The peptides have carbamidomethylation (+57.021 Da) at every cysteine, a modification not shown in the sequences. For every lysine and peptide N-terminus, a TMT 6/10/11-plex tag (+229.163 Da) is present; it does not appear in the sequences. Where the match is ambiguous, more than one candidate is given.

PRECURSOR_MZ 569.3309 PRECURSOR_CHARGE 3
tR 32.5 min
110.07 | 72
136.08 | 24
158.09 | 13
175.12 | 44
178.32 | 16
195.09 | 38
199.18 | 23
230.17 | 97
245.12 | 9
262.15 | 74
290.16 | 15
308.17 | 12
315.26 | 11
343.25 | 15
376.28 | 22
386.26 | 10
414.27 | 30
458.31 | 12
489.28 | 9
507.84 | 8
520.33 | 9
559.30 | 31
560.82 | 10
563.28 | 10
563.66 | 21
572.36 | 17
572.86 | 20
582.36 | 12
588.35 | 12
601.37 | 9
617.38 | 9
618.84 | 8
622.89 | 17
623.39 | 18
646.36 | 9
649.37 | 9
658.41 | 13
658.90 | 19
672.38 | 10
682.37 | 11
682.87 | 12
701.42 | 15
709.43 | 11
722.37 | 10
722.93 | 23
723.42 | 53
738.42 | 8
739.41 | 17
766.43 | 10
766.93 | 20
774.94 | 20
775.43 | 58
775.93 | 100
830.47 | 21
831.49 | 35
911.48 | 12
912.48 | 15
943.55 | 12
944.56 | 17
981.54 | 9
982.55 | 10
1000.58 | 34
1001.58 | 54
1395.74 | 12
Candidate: LQSKVETAESR
Chance of being right: 0.99
Alternatives: nothing close
PTMs: only the fixed ones | Formula: C67[13C]8H130N18[15N]2O24 | Theoretical neutral mass: 1704.9776 Da | Precursor mass error: -3.9 ppm | Intensity explained: 33% | Bond coverage: 8 of 10 | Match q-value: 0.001 | Protein match: E3 ubiquitin-protein ligase BRE1A (RNF20, Q5VTR2) | Precursor neutral mass: 1704.971 Da | Order not shown by the fragments: Q2-K4
Fragment assignments: y(1)-NH3 158.09, y(1) 175.12, tag ion 230.17, y(2)-NH3 245.12, y(2) 262.15, a(1) 315.26, b(1) 343.25, b(4)++ 458.31, b(5)++ 507.84, y(5) 563.28, prec-NH3+++ 563.66, b(6)++ 572.36, b(6)++ isotope 572.86, b(7)++ 622.89, b(7)++ isotope 623.39, b(8)++ 658.41, b(8)++ isotope 658.90, y(10)++ 682.37, y(10)++ isotope 682.87, b(9)++ 722.93

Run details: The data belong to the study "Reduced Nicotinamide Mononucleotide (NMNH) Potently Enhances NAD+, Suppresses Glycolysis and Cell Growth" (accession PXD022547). The sample is from Homo sapiens. Sample conditions: material: cultured cells. Digested with trypsin. Acquisition details: instrument Orbitrap Fusion Lumos, fragmentation HCD.